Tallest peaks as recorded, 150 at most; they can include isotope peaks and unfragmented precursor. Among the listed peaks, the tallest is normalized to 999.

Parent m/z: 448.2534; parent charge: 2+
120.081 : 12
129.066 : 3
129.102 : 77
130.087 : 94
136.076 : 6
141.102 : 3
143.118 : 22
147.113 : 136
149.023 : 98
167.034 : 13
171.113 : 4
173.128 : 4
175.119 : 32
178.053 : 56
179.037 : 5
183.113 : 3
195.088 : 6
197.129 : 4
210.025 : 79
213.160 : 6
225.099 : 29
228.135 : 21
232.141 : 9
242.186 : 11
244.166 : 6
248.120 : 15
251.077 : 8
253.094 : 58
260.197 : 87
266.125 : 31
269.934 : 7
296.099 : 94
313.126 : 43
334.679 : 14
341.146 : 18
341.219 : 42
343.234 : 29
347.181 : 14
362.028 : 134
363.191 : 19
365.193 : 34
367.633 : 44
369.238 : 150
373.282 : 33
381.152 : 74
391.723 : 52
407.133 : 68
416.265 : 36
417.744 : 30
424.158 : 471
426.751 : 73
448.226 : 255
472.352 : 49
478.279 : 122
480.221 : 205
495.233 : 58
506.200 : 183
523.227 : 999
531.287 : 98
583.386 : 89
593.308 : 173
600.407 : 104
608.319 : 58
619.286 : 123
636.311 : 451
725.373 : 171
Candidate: [+43.0058]-DHQVLIK
Probability correct: 0.90
Calculated mass: 894.4923 Da; Matched intensity: 65%; Neutral mass: 894.492 Da; Order not fixed by the main ion series: none
Annotation:
129.102: y1-H2O
130.087: y1-NH3
147.113: y1
213.160: internal VL
228.135: internal QV
242.186: y2-H2O
260.197: y2
266.125: internal HQ
296.099: b2
341.219: internal QVL
365.193: internal HQV
369.238: y6²⁺
373.282: y3
407.133: b3-NH3
424.158: b3
472.352: y4
478.279: internal HQVL
495.233: a4
506.200: b4-NH3
523.227: b4
583.386: y5-NH3
600.407: y5
608.319: a5
619.286: b5-NH3
636.311: b5

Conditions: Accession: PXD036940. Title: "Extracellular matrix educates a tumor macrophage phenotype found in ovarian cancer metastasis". The analysed material came from Homo sapiens. The sample: clinical group: ovarian cancer metastasis; extract: ECM enrichment, urea solubilization, trypsin digest. The enzyme used for digestion was trypsin. Tandem mass spectra were obtained on Q Exactive.